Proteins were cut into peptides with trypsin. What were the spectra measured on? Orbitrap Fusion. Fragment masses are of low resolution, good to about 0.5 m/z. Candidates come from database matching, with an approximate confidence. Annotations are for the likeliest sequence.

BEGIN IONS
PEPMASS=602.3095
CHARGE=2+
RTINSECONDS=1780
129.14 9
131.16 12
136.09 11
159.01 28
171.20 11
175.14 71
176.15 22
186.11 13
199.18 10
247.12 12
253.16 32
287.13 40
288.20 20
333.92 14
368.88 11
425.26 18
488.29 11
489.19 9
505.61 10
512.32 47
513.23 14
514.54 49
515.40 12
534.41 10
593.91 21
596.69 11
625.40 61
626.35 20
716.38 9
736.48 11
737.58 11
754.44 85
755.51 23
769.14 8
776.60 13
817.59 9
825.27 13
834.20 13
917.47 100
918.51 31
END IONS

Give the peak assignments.
175.14,y1 +R
288.20,y2 +L
425.26,y3 +H
512.32,y4 +S
625.40,y5 +L
754.44,y6 +E
917.47,y7 +Y
159.01,b2 +TG
287.13,b3 +Q
368.88,y6-H2O 2+
131.16,a2
136.09,Y immonium
513.23,y4 isotope
626.35,y5 isotope
755.51,y6 isotope
918.51,y7 isotope

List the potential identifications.
TGQYELSHLR
Probability: 99%